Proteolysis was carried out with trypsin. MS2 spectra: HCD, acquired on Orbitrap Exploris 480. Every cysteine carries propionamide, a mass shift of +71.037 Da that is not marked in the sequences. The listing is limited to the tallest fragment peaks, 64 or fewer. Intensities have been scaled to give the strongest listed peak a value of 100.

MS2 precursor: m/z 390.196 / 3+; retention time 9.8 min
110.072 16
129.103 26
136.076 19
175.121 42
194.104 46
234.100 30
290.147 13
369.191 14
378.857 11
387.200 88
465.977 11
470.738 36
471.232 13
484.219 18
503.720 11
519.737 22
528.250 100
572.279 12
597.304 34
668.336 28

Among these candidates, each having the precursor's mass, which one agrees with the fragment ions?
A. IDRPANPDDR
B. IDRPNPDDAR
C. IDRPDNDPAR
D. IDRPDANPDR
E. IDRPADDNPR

Option D. Matched b and y ions by option: 4 for A, 3 for B, 5 for C, 9 for D and 4 for E.

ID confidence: very high
Peak annotations:
175.121	y1
194.104	y3^2
290.147	y2
369.191	y3-18
387.200	y3
470.738	y8^2
484.219	y4-17
519.737	y9-17^2
528.250	y9^2
572.279	y5
597.304	b5
668.336	b6